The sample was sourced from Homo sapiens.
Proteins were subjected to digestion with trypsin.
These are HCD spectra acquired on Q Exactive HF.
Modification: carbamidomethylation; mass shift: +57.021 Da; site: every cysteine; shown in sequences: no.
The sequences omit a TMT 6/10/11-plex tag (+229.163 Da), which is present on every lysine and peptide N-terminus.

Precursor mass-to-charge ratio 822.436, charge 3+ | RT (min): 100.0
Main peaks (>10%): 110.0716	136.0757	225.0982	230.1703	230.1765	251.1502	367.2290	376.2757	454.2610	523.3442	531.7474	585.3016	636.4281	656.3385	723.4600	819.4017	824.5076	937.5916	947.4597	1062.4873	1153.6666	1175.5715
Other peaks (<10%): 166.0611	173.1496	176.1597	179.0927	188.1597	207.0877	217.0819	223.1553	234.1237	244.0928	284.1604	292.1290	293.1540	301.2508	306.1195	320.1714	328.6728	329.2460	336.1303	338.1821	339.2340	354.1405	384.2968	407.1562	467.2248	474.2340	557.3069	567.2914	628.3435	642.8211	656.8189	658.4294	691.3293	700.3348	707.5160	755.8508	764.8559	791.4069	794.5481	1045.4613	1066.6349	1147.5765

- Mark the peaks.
  110.0716 (H immonium), 136.0757 (Y immonium), 207.0877 (int. HS-18), 217.0819 (int. SE), 223.1553 (int. LH-28), 225.0982 (int. HS), 230.1703 (tag ion), 244.0928 (int. QD), 251.1502 (int. LH), 292.1290 (int. YQ), 293.1540 (b3^2), 320.1714 (int. LHS-18), 328.6728 (b4^2), 336.1303 (int. HSE-18), 338.1821 (int. LHS), 339.2340 (a1), 354.1405 (int. HSE), 367.2290 (b1), 376.2757 (y1), 407.1562 (int. YQD), 454.2610 (b2), 467.2248 (int. LHSE), 474.2340 (b6^2), 523.3442 (y2), 531.7474 (b7^2), 557.3069 (a3), 567.2914 (b3-18), 585.3016 (b3), 628.3435 (a4), 636.4281 (y3), 656.3385 (b4), 656.8189 (b9^2), 691.3293 (b10-18^2), 700.3348 (b10^2), 723.4600 (y4), 755.8508 (b11-18^2), 764.8559 (b11^2), 791.4069 (a5), 819.4017 (b5), 824.5076 (y5), 937.5916 (y6), 947.4597 (b6), 1045.4613 (b7-17), 1062.4873 (b7), 1066.6349 (y7), 1147.5765 (a8), 1153.6666 (y8), 1175.5715 (b8)

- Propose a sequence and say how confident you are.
  HSMAYQDLHSEITSLFK (99%)

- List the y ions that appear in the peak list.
  y1, y2, y3, y4, y5, y6, y7 and y8.

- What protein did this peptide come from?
  Mucin-13 (MUC13, Q9H3R2), residues 234 to 250.